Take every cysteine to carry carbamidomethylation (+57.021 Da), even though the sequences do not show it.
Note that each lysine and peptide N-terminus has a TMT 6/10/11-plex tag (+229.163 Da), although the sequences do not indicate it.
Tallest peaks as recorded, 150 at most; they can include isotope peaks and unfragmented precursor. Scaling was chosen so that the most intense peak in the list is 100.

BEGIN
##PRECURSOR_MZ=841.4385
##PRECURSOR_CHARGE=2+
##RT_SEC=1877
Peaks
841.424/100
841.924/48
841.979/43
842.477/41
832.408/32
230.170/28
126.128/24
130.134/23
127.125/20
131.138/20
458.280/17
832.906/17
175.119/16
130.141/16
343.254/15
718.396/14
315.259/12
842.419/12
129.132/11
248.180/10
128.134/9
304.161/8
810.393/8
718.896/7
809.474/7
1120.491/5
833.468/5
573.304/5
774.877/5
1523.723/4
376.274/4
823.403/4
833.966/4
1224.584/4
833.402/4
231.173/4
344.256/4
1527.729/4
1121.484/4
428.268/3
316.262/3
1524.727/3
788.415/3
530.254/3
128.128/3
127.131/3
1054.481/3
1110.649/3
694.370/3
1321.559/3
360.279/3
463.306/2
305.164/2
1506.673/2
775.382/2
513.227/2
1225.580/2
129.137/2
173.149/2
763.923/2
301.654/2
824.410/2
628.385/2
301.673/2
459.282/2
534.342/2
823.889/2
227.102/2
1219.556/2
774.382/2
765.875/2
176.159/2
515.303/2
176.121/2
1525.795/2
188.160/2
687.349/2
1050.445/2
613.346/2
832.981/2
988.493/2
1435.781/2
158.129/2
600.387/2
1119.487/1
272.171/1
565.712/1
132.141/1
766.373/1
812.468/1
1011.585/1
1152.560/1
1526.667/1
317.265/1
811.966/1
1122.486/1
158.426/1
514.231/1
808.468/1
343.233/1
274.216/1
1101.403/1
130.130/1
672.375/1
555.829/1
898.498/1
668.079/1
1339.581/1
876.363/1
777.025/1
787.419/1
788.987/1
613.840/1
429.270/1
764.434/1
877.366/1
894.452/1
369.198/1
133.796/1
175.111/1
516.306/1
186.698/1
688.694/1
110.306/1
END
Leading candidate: LDGLCAECASK
Match probability: 99%
PTMs: only the fixed ones
Elemental formula: C64[13C]8H122N16[15N]2O23S2
Precursor mass error: +2.6 ppm
Bond coverage: 9 of 10
Residues whose order the peaks leave open: A6-E7
Interpreted peaks:
mz,ion
126.128,reporter
127.125,reporter
127.131,reporter
128.128,reporter
128.134,reporter
129.132,reporter
129.137,reporter
130.130,reporter
130.134,reporter
130.141,reporter
131.138,reporter
132.141,reporter isotope
230.170,cleaved tag
231.173,cleaved tag isotope
315.259,a1
316.262,a1 isotope
317.265,a1 2nd isotope
343.254,b1
344.256,b1 isotope
376.274,y1
458.280,b2
459.282,b2 isotope
463.306,y2
515.303,b3
516.306,b3 isotope
534.342,y3
600.387,a4
628.385,b4
694.370,y4
788.415,b5
894.452,y6
988.493,b7
1054.481,y7
1219.556,b9
1224.584,y9
1225.580,y9 isotope

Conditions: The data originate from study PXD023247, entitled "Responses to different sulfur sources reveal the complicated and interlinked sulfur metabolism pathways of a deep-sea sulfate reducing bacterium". Origin (species): Oceanidesulfovibrio marinus. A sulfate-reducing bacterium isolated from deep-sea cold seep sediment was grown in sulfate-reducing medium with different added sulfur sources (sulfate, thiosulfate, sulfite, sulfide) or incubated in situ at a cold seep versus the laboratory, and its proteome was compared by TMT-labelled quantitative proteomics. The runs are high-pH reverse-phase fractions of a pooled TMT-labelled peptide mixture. Experimental condition: run type: fraction series; strain: CS1; material: cells. The digestion used trypsin. Note that the data were acquired on Q Exactive Plus with HCD fragmentation.